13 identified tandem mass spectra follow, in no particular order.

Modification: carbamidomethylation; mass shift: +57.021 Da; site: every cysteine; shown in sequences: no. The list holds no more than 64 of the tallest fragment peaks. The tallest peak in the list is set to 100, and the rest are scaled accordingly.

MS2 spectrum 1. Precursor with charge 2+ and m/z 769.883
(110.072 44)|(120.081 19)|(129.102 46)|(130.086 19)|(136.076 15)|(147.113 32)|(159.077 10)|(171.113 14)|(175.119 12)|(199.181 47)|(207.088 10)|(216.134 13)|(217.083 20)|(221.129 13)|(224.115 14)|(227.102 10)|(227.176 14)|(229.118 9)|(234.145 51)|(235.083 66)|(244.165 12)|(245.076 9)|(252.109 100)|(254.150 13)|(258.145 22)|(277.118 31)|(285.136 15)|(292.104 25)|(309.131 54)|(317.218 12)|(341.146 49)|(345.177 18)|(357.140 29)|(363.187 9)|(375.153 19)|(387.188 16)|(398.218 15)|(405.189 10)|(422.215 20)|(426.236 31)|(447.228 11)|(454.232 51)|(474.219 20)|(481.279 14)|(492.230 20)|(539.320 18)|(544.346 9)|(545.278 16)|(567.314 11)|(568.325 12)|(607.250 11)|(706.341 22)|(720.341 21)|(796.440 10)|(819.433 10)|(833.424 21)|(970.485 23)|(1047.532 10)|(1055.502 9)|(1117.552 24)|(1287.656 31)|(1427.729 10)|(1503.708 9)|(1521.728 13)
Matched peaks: 147.113 (y1 +K); 234.145 (y2 +S); 363.187 (y3 +E); 492.230 (y4 +E); 720.341 (y6 +LD); 833.424 (y7 +L); 970.485 (y8 +H); 1117.552 (y9 +F); 1287.656 (y11 +GI); 252.109 (b2 +NH); 309.131 (b3 +G); 422.215 (b4 +I); 706.341 (b6 +FH); 819.433 (b7 +L); 1047.532 (b9 +LD); 129.102 (y1-H2O); 130.086 (y1-NH3); 216.134 (y2-H2O); 345.177 (y3-H2O); 474.219 (y4-H2O); 235.083 (b2-NH3); 292.104 (b3-NH3); 405.189 (b4-NH3); 224.115 (a2); 171.113 (internal GI); 199.181 (internal LL-CO); 217.083 (internal ES); 227.176 (internal LL); 229.118 (internal LD); 245.076 (internal DE); 285.136 (internal FH); 398.218 (internal IFH); 110.072 (H immonium); 120.081 (F immonium)
ID: NHGIFHLLDEESK [99%]
Elemental formula: C68H103N19O22 | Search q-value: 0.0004 | Residues the ladder does not order: N1-H2, L8-D9

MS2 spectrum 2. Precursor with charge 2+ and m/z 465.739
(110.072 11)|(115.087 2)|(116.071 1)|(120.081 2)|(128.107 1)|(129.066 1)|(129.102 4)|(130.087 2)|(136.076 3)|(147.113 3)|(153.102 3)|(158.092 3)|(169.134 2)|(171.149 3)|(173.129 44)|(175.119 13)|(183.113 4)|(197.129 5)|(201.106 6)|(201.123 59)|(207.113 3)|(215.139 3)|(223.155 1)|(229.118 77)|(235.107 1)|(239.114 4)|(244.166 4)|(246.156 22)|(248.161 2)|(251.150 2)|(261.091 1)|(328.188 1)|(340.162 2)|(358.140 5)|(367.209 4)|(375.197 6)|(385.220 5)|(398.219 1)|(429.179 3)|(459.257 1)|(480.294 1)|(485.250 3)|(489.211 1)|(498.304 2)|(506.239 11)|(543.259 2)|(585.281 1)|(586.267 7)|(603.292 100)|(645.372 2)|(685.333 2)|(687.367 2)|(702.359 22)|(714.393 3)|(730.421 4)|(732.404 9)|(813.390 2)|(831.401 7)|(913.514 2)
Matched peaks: 175.119 (y1 +R); 246.156 (y2 +A); 375.197 (y3 +E); 506.239 (y4 +M); 603.292 (y5 +P); 702.359 (y6 +V); 831.401 (y7 +E); 229.118 (b2 +VE); 328.188 (b3 +V); 158.092 (y1-NH3); 489.211 (y4-NH3); 585.281 (y5-H2O); 586.267 (y5-NH3); 813.390 (y7-H2O); 201.123 (a2); 169.134 (internal VP-CO); 197.129 (internal VP); 261.091 (internal ME); 358.140 (internal PME); 429.179 (internal PMEA)
ID: VEVPMEAR [99%]
Elemental formula: C39H67N11O13S | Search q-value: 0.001 | Residues the ladder does not order: none

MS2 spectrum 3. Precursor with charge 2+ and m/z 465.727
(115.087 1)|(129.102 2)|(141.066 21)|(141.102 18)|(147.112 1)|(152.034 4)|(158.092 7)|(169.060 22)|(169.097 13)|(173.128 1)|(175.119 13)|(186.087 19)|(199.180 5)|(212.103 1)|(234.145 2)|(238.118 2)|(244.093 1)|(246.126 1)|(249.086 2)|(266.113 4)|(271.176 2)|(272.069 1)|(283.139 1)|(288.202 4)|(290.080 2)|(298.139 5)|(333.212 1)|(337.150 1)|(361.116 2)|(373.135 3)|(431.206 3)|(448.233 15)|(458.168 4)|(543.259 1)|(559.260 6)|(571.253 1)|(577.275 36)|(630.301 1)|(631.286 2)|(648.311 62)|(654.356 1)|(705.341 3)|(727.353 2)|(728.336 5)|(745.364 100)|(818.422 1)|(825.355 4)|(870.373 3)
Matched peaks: 175.119 (y1 +R); 288.202 (y2 +L); 448.233 (y3 +C); 577.275 (y4 +E); 648.311 (y5 +A); 745.364 (y6 +P); 186.087 (b2 +AN); 283.139 (b3 +P); 271.176 (y2-NH3); 431.206 (y3-NH3); 559.260 (y4-H2O); 630.301 (y5-H2O); 631.286 (y5-NH3); 727.353 (y6-H2O); 728.336 (y6-NH3); 169.060 (b2-NH3); 266.113 (b3-NH3); 337.150 (b4-NH3); 158.092 (a2); 141.102 (internal PA-CO); 169.097 (internal PA); 212.103 (internal NP); 272.069 (internal EC-H2O); 290.080 (internal EC); 298.139 (internal PAE); 361.116 (internal AEC); 458.168 (internal PAEC); 571.253 (internal PAECL)
ID: ANPAECLR [99%]
Elemental formula: C37H63N13O13S | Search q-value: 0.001 | Residues the ladder does not order: A1-N2

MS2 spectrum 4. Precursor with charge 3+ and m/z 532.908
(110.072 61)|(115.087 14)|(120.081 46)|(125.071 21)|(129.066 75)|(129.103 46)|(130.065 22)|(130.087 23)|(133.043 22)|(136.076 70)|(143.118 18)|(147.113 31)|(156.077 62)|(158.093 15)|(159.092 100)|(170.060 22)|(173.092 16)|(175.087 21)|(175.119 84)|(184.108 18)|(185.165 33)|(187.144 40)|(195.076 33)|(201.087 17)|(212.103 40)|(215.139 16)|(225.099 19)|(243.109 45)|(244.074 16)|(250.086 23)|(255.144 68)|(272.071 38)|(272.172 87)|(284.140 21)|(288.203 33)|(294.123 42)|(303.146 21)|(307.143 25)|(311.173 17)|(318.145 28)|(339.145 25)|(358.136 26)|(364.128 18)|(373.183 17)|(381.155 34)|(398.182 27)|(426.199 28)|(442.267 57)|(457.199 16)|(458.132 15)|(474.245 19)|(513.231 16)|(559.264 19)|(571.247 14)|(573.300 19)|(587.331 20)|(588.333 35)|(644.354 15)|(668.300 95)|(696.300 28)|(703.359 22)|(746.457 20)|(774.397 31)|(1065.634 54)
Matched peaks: 147.113 (y1 +K); 307.143 (y2 +C); 696.300 (y5 +PEY); 373.183 (b3 +TRD); 559.264 (b4 +W); 129.103 (y1-H2O); 130.087 (y1-NH3); 133.043 (C(cam) immonium); 136.076 (Y immonium); 159.092 (W immonium)
ID: TRDWLNDPEYCK [90%]
Elemental formula: C69H101N19O23S | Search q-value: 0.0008 | Residues the ladder does not order: T1-D3, L5-D7, P8-Y10

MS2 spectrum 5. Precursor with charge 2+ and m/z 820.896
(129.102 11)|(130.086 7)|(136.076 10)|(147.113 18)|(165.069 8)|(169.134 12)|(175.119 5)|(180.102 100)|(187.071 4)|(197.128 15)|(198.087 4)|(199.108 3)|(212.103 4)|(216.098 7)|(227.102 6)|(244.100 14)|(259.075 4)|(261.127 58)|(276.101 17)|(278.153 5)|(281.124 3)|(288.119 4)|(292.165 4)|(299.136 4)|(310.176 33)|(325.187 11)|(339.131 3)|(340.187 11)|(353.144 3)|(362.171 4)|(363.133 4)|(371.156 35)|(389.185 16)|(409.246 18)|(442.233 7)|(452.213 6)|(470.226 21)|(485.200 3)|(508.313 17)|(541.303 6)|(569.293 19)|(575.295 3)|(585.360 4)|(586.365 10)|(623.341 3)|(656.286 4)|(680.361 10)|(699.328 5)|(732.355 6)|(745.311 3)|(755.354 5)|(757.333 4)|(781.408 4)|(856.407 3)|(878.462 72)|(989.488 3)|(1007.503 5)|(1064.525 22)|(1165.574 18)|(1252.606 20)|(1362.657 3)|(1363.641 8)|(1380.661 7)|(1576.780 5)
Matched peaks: 147.113 (y1 +K); 310.176 (y2 +Y); 409.246 (y3 +V); 508.313 (y4 +V); 623.341 (y5 +D); 680.361 (y6 +G); 781.408 (y7 +T); 878.462 (y8 +P); 1007.503 (y9 +E); 1064.525 (y10 +G); 1165.574 (y11 +T); 1252.606 (y12 +S); 1380.661 (y13 +Q); 261.127 (b2 +LM[Oxidation]); 389.185 (b3 +Q); 129.102 (y1-H2O); 130.086 (y1-NH3); 292.165 (y2-H2O); 989.488 (y9-H2O); 1362.657 (y13-H2O); 1363.641 (y13-NH3); 755.354 (y14-H2O(2+)); 197.128 (b2-CH4SO); 325.187 (b3-CH4SO); 699.328 (b7-CH4SO); 187.071 (internal GE); 198.087 (internal QS-H2O); 199.108 (internal PT); 216.098 (internal QS); 227.102 (internal EP); 276.101 (internal M[Oxidation]Q); 288.119 (internal TGE); 363.133 (internal M[Oxidation]QS); 371.156 (internal PTGD); 470.226 (internal PTGDV); 569.293 (internal PTGDVV); 136.076 (Y immonium)
ID: LM[Oxidation]QSTGEPTGDVVYK [99%]
Elemental formula: C70H113N17O26S | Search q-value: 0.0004 | Residues the ladder does not order: L1-M2

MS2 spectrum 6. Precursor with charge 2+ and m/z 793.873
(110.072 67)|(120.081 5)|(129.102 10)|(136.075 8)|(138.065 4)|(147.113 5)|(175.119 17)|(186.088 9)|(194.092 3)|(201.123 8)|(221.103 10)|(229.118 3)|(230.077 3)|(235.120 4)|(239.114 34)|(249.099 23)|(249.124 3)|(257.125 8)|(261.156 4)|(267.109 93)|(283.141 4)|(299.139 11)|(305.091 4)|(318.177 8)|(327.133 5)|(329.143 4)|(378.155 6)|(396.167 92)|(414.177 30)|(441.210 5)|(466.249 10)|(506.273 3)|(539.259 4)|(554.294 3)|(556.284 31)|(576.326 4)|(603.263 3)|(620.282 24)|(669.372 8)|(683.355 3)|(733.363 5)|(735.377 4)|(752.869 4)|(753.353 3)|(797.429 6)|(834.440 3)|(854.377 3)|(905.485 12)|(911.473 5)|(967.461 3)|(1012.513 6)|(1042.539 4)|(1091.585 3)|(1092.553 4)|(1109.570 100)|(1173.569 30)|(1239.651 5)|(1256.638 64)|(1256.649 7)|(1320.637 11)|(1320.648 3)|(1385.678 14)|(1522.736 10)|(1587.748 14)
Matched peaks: 175.119 (y1 +R); 620.282 (y5); 733.363 (y6 +L); 1173.569 (y10); 1320.637 (y11 +F); 267.109 (b2 +HE); 414.177 (b3 +F); 854.377 (b7); 967.461 (b8 +L); 556.284 (y5-CH4SO); 669.372 (y6-CH4SO); 797.429 (y7-CH4SO); 911.473 (y8-CH4SO); 1012.513 (y9-CH4SO); 1109.570 (y10-CH4SO); 1256.638 (y11-CH4SO); 1385.678 (y12-CH4SO); 249.099 (b2-H2O); 396.167 (b3-H2O); 239.114 (a2); 441.210 (internal PTNQ); 554.294 (internal PTNQL); 110.072 (H immonium); 120.081 (F immonium)
ID: HEFPTNQLPSNM[Oxidation]R [90%]
Elemental formula: C67H103N21O22S | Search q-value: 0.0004 | Residues the ladder does not order: H1-E2, P4-Q7, P9-M12

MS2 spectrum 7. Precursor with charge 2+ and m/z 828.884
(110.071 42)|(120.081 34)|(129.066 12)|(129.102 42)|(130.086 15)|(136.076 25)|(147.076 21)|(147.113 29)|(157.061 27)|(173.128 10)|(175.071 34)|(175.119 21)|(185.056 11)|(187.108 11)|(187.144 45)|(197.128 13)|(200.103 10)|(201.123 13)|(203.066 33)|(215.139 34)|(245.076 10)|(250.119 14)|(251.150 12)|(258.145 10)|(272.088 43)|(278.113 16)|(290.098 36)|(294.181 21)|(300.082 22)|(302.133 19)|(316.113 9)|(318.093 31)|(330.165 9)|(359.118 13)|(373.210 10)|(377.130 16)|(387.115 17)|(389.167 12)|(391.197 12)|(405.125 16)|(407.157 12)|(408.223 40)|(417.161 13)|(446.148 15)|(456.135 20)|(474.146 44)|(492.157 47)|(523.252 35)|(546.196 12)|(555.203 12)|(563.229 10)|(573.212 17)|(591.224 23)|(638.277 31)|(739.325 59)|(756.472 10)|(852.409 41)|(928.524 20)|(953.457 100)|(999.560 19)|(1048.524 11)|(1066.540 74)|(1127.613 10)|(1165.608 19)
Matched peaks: 147.113 (y1 +K); 294.181 (y2 +F); 408.223 (y3 +N); 523.252 (y4 +D); 638.277 (y5 +D); 739.325 (y6 +T); 852.409 (y7 +L); 953.457 (y8 +T); 1066.540 (y9 +I); 1165.608 (y10 +V); 175.071 (b2 +SS); 290.098 (b3 +D); 377.130 (b4 +S); 492.157 (b5 +D); 591.224 (b6 +V); 129.102 (y1-H2O); 130.086 (y1-NH3); 391.197 (y3-NH3); 1048.524 (y9-H2O); 157.061 (b2-H2O); 272.088 (b3-H2O); 359.118 (b4-H2O); 474.146 (b5-H2O); 573.212 (b6-H2O); 147.076 (a2); 563.229 (a6); 185.056 (internal SD-H2O); 187.144 (internal IT-CO); 197.128 (internal IT-H2O); 203.066 (internal SD); 215.139 (internal IT); 300.082 (internal DSD-H2O); 302.133 (internal SDV); 318.093 (internal DSD); 330.165 (internal LTD); 405.125 (internal SDSD); 417.161 (internal DSDV); 446.148 (internal TDDN); 120.081 (F immonium)
ID: SSDSDVITLTDDNFK [99%]
Elemental formula: C69H109N17O30 | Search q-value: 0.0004 | Residues the ladder does not order: none

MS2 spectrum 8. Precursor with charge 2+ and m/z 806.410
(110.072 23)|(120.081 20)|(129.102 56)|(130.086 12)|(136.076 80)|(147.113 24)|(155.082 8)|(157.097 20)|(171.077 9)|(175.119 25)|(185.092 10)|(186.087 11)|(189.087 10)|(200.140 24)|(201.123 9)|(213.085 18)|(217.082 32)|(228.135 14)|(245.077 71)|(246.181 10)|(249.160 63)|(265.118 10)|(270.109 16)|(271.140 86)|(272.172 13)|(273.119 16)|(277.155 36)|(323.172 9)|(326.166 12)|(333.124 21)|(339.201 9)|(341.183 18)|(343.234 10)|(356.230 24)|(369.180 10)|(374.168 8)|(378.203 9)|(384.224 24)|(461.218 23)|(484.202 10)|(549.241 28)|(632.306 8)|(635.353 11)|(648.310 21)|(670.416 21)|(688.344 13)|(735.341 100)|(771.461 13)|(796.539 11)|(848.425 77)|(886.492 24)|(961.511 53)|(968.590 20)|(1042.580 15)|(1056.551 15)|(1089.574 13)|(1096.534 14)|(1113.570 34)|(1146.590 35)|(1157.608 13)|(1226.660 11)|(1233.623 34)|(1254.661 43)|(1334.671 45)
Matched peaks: 147.113 (y1 +K); 246.181 (y2 +V); 670.416 (y6); 771.461 (y7 +T); 886.492 (y8 +D); 1042.580 (y10 +GV); 1157.608 (y11 +D); 1254.661 (y12 +P); 245.077 (b2 +DE); 129.102 (y1-H2O); 130.086 (y1-NH3); 217.082 (a2)
ID: DELPDGVDTPEVVVK [99%]
Elemental formula: C70H114N16O27 | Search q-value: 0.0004 | Residues the ladder does not order: D1-E2, G6-V7, P10-V13

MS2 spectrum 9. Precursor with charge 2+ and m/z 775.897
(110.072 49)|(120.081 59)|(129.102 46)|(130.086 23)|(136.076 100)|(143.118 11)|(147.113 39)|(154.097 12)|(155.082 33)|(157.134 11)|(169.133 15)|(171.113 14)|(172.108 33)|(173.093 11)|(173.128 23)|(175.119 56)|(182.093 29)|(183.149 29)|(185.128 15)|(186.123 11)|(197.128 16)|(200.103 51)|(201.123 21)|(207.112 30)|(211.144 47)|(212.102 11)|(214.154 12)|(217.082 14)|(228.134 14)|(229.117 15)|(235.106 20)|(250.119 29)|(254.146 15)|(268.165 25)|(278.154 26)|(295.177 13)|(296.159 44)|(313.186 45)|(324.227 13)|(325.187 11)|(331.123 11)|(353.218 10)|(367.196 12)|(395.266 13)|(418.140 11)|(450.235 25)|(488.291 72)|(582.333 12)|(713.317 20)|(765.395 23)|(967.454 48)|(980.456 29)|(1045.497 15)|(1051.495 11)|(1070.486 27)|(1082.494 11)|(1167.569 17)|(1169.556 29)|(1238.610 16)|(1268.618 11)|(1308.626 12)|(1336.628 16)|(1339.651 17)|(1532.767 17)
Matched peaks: 147.113 (y1 +K); 278.154 (y2 +M); 488.291 (y4 +PL); 765.395 (y6 +YN); 967.454 (y8 +SD); 1167.569 (y10 +TV); 1238.610 (y11 +A); 200.103 (b2 +QA); 313.186 (b3 +L); 129.102 (y1-H2O); 130.086 (y1-NH3); 182.093 (b2-H2O); 295.177 (b3-H2O); 296.159 (b3-NH3); 367.196 (b4-NH3); 1045.497 (b10-H2O); 172.108 (a2); 325.187 (internal NPL); 136.076 (Y immonium)
ID: QALATVSDYNPLMK [99%]
Elemental formula: C68H111N17O22S | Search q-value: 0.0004 | Residues the ladder does not order: Q1-A2, T5-V6, S7-D8, Y9-N10, P11-L12

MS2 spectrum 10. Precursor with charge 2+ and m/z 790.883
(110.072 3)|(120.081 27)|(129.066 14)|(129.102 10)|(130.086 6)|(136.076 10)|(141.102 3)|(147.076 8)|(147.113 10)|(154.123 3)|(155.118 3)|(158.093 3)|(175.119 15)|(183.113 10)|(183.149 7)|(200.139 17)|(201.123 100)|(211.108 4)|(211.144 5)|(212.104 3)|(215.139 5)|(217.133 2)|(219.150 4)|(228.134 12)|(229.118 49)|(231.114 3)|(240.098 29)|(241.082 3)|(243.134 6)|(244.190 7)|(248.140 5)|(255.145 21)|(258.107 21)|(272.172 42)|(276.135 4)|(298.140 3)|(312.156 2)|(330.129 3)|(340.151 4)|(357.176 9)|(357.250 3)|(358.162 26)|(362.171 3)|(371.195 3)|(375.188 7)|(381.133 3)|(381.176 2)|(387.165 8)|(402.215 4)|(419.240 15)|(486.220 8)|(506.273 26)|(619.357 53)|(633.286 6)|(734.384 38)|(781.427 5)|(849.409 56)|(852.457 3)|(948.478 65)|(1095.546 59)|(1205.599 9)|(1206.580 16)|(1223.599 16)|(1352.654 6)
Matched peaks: 175.119 (y1 +R); 272.172 (y2 +P); 419.240 (y3 +F); 506.273 (y4 +S); 619.357 (y5 +I); 734.384 (y6 +D); 849.409 (y7 +D); 948.478 (y8 +V); 1095.546 (y9 +F); 1223.599 (y10 +Q); 1352.654 (y11 +E); 229.118 (b2 +DL); 358.162 (b3 +E); 486.220 (b4 +Q); 633.286 (b5 +F); 158.093 (y1-NH3); 255.145 (y2-NH3); 402.215 (y3-NH3); 1205.599 (y10-H2O); 1206.580 (y10-NH3); 211.108 (b2-H2O); 340.151 (b3-H2O); 201.123 (a2); 215.139 (internal LE-CO); 240.098 (internal EQ-H2O); 243.134 (internal LE); 248.140 (internal QF-CO); 258.107 (internal EQ); 276.135 (internal QF); 330.129 (internal VDD); 362.171 (internal FVD); 371.195 (internal LEQ); 120.081 (F immonium)
ID: DLEQFVDDISFPR [99%]
Elemental formula: C71H105N17O24 | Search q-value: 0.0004 | Residues the ladder does not order: D1-L2

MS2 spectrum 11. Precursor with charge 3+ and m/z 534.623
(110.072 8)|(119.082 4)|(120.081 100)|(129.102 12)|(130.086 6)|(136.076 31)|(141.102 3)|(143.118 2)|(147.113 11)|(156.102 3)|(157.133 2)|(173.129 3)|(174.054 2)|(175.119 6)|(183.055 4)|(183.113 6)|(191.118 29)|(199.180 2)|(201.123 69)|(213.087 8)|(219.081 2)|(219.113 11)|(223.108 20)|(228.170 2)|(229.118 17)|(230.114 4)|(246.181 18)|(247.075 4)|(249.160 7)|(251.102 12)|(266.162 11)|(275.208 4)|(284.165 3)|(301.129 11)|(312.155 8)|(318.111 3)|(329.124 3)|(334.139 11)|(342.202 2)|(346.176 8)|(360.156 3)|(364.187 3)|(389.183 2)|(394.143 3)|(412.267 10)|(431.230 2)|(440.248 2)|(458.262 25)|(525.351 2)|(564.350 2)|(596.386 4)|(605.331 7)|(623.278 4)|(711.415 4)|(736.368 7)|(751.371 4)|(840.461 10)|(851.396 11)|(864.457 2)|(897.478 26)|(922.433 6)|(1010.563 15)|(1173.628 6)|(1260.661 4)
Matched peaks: 147.113 (y1 +K); 275.208 (y2 +K); 412.267 (y3 +H); 525.351 (y4 +I); 596.386 (y5 +A); 711.415 (y6 +D); 840.461 (y7 +E); 897.478 (y8 +G); 1010.563 (y9 +L); 1173.628 (y10 +Y); 1260.661 (y11 +S); 229.118 (b2 +DL); 342.202 (b3 +L); 129.102 (y1-H2O); 130.086 (y1-NH3); 201.123 (a2); 346.176 (internal LSY-H2O); 364.187 (internal LSY); 110.072 (H immonium); 136.076 (Y immonium)
ID: DLLSYLGEDAIHKK [99%]
Elemental formula: C72H116N18O23 | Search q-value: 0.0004 | Residues the ladder does not order: D1-L2

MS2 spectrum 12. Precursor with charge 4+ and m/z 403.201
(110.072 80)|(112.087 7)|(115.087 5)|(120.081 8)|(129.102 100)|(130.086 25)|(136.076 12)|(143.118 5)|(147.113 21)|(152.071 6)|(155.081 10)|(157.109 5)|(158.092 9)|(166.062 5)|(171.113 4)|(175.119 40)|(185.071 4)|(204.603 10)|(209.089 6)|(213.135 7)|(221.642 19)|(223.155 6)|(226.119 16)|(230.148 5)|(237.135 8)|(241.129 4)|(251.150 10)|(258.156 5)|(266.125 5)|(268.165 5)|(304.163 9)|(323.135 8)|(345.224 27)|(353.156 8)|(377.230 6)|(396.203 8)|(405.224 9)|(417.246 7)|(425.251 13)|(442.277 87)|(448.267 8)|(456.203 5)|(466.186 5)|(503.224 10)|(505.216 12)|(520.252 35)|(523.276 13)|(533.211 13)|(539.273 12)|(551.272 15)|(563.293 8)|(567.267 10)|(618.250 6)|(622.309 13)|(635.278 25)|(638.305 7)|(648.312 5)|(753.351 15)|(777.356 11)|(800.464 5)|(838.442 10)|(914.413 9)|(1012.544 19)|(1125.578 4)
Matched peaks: 147.113 (y1 +K); 800.464 (y7); 1012.544 (y9 +PD); 266.125 (b3 +GAH); 353.156 (b4 +S); 129.102 (y1-H2O); 130.086 (y1-NH3); 466.186 (b5-H2O); 110.072 (H immonium); 112.087 (R-NH3 immonium)
ID: GAHSMNPDRPTEGLK [90%]
Elemental formula: C66H108N22O23S | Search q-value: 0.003 | Residues the ladder does not order: G1-H3, M5-N6, P7-D8, R9-L14

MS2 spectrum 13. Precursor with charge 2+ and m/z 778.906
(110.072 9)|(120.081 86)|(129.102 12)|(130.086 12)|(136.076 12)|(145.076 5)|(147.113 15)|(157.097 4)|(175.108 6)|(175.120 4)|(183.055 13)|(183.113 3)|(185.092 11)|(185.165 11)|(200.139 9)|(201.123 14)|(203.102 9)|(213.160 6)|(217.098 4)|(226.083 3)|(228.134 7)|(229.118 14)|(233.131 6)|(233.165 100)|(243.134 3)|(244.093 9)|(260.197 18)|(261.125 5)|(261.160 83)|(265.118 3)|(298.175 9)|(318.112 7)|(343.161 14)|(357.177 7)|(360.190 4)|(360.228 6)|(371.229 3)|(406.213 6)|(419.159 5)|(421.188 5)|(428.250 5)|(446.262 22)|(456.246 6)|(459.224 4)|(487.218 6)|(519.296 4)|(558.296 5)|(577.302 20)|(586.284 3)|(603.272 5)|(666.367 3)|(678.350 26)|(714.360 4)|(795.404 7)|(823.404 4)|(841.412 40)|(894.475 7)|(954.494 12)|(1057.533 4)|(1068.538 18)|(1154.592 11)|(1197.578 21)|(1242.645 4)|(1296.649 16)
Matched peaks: 147.113 (y1 +K); 260.197 (y2 +L); 446.262 (y4 +GE); 577.302 (y5 +M); 678.350 (y6 +T); 841.412 (y7 +Y); 954.494 (y8 +I); 1068.538 (y9 +N); 1197.578 (y10 +E); 1296.649 (y11 +V); 261.160 (b2 +FL); 360.228 (b3 +V); 129.102 (y1-H2O); 130.086 (y1-NH3); 371.229 (y3-H2O); 428.250 (y4-H2O); 823.404 (y7-H2O); 586.284 (b5-NH3); 233.165 (a2); 185.165 (internal LV-CO); 200.139 (internal NI-CO); 201.123 (internal VE-CO); 213.160 (internal LV); 226.083 (internal EN-H2O); 228.134 (internal NI); 229.118 (internal VE); 243.134 (internal EL); 244.093 (internal EN); 265.118 (internal YT); 318.112 (internal MGE); 343.161 (internal VEN); 357.177 (internal ENI); 419.159 (internal TMGE); 456.246 (internal LVEN); 120.081 (F immonium); 136.076 (Y immonium)
ID: FLVENIYTMGELK [99%]
Elemental formula: C72H113N15O21S | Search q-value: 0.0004 | Residues the ladder does not order: F1-L2, G10-E11

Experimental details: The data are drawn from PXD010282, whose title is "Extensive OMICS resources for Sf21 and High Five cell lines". The study covers Spodoptera frugiperda and Trichoplusia ni. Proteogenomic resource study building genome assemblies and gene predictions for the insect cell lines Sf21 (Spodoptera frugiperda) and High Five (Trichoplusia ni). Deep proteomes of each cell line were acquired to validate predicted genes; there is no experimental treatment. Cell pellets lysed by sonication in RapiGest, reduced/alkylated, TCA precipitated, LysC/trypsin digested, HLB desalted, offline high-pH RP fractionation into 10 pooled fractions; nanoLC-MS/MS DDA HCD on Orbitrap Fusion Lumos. Peptides were generated by digestion with trypsin. Processing: isotope clusters collapsed and converted to charge 1; other peaks left as measured.